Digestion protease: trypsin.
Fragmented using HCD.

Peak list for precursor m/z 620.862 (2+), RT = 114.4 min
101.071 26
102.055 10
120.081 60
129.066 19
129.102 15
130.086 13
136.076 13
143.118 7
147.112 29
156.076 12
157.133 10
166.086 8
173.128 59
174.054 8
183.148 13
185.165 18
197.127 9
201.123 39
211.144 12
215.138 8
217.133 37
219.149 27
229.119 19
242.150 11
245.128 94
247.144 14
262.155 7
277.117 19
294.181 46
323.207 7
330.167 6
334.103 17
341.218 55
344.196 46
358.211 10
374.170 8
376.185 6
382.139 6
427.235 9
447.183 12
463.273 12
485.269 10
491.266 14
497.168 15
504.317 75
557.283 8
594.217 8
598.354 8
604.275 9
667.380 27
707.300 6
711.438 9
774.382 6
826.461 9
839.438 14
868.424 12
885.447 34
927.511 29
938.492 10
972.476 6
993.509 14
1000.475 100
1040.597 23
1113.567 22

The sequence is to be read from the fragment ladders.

Precursor: m/z 620.862; charge: 2+; neutral mass: 1239.709 Da.

y series, read from the C-terminus, starting from water plus a proton (19.018):
y1 147.112: +128.094 = K
y3 341.218: +194.106 = maybe P + P
y5 485.269: +144.051 = possibly G + S
y6 598.354: +113.085 = L/I
y7 711.438: +113.084 = L/I
y8 826.461: +115.023 = D
y9 927.511: +101.050 = T
y10 1040.597: +113.086 = L/I
The last y ion falls 200.12 short of MH+, which corresponds to possibly L/I + S, or T + V

So far the sequence reads <gap 200.12>LTDLL<gap 144.051><gap 194.106>K, with masses in place of the unread parts. Any L could be I.

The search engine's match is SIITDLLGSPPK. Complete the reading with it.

200.12: SI, 200.116 by calculation
144.051: GS, 144.053 by calculation
194.106: PP, 194.106 by calculation
Whole peptide: calculated 1239.707 Da, measured 1239.709.

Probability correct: 0.99
Interpreted peaks: [(129.102, "y1-18"), (130.086, "y1-17"), (147.112, "y1"), (173.128, "a2"), (201.123, "b2"), (323.207, "y3-18"), (330.167, "ITD internal"), (341.218, "y3"), (485.269, "y5"), (598.354, "y6"), (711.438, "y7"), (826.461, "y8"), (927.511, "y9"), (1040.597, "y10")]